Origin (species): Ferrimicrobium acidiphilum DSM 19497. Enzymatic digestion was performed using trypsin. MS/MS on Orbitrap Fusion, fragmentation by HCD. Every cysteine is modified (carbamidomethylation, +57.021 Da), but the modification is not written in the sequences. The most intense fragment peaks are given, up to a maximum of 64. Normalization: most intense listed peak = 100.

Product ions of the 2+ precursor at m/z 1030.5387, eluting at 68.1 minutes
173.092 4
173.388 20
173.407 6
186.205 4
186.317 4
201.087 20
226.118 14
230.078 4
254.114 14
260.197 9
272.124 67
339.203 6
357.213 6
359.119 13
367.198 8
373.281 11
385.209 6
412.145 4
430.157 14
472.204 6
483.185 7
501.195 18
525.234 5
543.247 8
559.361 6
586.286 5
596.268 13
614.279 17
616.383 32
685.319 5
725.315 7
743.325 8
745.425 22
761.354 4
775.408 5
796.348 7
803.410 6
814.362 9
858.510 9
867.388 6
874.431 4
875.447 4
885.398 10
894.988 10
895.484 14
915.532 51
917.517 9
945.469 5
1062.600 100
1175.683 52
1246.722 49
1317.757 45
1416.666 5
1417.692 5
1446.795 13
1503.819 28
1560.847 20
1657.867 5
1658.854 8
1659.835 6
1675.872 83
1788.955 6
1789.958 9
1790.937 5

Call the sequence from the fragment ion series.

The precursor, m/z 1030.5387 with charge state 2+, has neutral mass 2059.063 Da.

Here is the y series, read from the C-terminus and starting from water plus a proton (19.018):
y2 260.197: +241.179 = possibly K + L/I
y3 373.281: +113.084 = L/I
y4 559.361: +186.080 = W
y5 616.383: +57.022 = G
y6 745.425: +129.042 = E
y7 858.510: +113.085 = L/I
y8 915.532: +57.022 = G
y9 1062.600: +147.068 = F
y10 1175.683: +113.083 = L/I
y11 1246.722: +71.039 = A
y12 1317.757: +71.035 = A
y13 1446.795: +129.038 = E
y14 1503.819: +57.024 = G
y15 1560.847: +57.028 = G
y16 1675.872: +115.025 = a mass that would fit D
y17 1788.955: +113.083 = L/I
Gap between the last y ion and the whole peptide (MH+): 271.12 = possibly D + R

b fragments, read from the N-terminus, starting with one proton (1.007):
b2 201.087: +200.080 = possibly A + E
b3 272.124: +71.037 = A
b4 385.209: +113.085 = L/I
b? 614.279: +229.070 = possibly D + N
b? 743.325: +129.046 = E
b? 814.362: +71.037 = A
b? 885.398: +71.036 = A

What the steps support is {200.080}AL{115.025}GGEAALFGLEGWL{241.179}; they leave the rest open. L is written for L/I.

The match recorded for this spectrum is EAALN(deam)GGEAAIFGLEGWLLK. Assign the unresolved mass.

- EA: calculated 200.080, observed 200.080
- N(deam): calculated 115.027, observed 115.025
- LK: calculated 241.179, observed 241.179
The peptide's calculated mass is 2059.063 Da.

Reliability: 99%
Peak identities: a(2) at 173.092, b(2) at 201.087, N(deam)GG internal at 230.078, b(3)-H2O at 254.114, y(2) at 260.197, b(3) at 272.124, a(4) at 357.213, N(deam)GGE internal at 359.119, b(4)-H2O at 367.198, y(3) at 373.281, b(4) at 385.209, y(4) at 559.361, a(7) at 586.286, b(7)-H2O at 596.268, b(7) at 614.279, y(5) at 616.383, b(8)-H2O at 725.315, b(8) at 743.325, y(6) at 745.425, b(9)-H2O at 796.348, b(9) at 814.362, y(7) at 858.510, b(10)-H2O at 867.388, b(10) at 885.398, y(17) 2+ at 894.988, y(17) 2+ M+1 at 895.484, y(8) at 915.532, y(9) at 1062.600, y(10) at 1175.683, y(11) at 1246.722, y(12) at 1317.757, y(13) at 1446.795, y(14) at 1503.819, y(15) at 1560.847, y(16)-H2O at 1657.867, y(16)-NH3 at 1658.854, y(16) at 1675.872, y(17) at 1788.955, y(17) M+1 at 1789.958